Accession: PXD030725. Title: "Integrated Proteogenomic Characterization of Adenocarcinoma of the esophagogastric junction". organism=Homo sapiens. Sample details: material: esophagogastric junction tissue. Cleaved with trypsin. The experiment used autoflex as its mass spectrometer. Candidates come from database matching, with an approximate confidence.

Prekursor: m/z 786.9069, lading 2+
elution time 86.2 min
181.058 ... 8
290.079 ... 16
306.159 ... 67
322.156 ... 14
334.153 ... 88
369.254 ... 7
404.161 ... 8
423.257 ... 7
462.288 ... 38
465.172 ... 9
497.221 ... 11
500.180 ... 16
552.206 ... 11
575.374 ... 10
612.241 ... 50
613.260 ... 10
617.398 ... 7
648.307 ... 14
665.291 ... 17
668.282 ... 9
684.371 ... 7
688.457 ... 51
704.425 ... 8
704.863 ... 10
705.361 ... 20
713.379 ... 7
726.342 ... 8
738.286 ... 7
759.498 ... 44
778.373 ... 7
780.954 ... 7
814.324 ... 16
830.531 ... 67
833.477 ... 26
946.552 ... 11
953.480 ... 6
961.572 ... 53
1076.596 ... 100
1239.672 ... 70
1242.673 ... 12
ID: FWYDMAALLTTIK 0.99
Mods: none | Chemical formula: C76H113N15O19S | Theoretical neutral mass: 1571.8058 Da | Share of listed intensity explained: 73% | Cleavages seen: 9 of 12 | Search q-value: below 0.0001 | Protein match: Microtubule-actin cross-linking factor 1, isoforms 6/7 (MACF1, O94854) | Residues: 2136-2148 | Species: Homo sapiens | Order taken from the database: T10-K13
Assignments: {"a2": 306.159, "b2": 334.153, "y4": 462.288, "internal WYD": 465.172, "b3": 497.221, "y5": 575.374, "b4": 612.241, "y6": 688.457, "y12-NH3^2": 704.863, "y12^2": 713.379, "y7": 759.498, "b6": 814.324, "y8": 830.531, "y9": 961.572, "y10": 1076.596, "y11": 1239.672}